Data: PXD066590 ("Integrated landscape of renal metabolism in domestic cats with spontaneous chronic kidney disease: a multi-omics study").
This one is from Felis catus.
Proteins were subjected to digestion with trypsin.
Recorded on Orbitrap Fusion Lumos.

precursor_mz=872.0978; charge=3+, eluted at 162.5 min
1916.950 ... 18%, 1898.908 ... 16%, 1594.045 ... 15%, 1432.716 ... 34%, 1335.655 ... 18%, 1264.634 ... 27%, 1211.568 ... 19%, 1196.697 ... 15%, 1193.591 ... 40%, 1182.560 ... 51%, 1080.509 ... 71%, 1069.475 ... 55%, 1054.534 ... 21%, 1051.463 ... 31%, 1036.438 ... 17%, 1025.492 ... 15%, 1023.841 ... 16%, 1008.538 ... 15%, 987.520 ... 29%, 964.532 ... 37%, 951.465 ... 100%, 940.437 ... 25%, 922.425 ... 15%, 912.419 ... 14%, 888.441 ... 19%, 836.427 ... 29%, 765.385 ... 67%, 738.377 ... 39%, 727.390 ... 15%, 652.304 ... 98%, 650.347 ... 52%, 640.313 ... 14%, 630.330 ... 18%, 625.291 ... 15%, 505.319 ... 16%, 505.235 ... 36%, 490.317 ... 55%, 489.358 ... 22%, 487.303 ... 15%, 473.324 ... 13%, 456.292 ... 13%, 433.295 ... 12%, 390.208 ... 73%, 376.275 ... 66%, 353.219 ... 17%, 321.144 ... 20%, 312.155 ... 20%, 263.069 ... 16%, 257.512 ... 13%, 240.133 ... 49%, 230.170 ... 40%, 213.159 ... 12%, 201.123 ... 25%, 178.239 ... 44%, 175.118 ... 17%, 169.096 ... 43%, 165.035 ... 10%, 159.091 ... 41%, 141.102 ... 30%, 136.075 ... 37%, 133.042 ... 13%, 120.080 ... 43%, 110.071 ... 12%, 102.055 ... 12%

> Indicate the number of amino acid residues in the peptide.
The peptide is 23 residues long.

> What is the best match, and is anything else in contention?
1. GTHTLDLSDELPAALEWIFDSQR [0.99]

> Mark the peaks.
951.465  y7
652.304  y5
390.208  y3
1080.509  y8
765.385  y6
1069.475  b10
1182.560  b11
240.133  internal-PAA
169.096  internal-PA
120.080  immonium F
159.091  immonium W
1193.591  y9
738.377  b7
505.235  y4
1432.716  y12
1051.463  b10-H2O
141.102  internal-PA-CO
1264.634  y10
940.437  b9
201.123  internal-LS
1211.568  b22-H2O++
1335.655  y11
175.118  y1
353.219  internal-LPAA
922.425  b9-H2O
625.291  b6
640.313  b12++
110.071  immonium H
102.055  immonium E

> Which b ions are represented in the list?
b6, b7, b9, b10, b11 and b12.

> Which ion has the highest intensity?
The peak at m/z 951.465 is y7: the last 7 residues (WIFDSQR), charge 1+.

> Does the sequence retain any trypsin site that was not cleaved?
None present.

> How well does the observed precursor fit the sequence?
Calc. m/z 872.0976, error +0.2 ppm.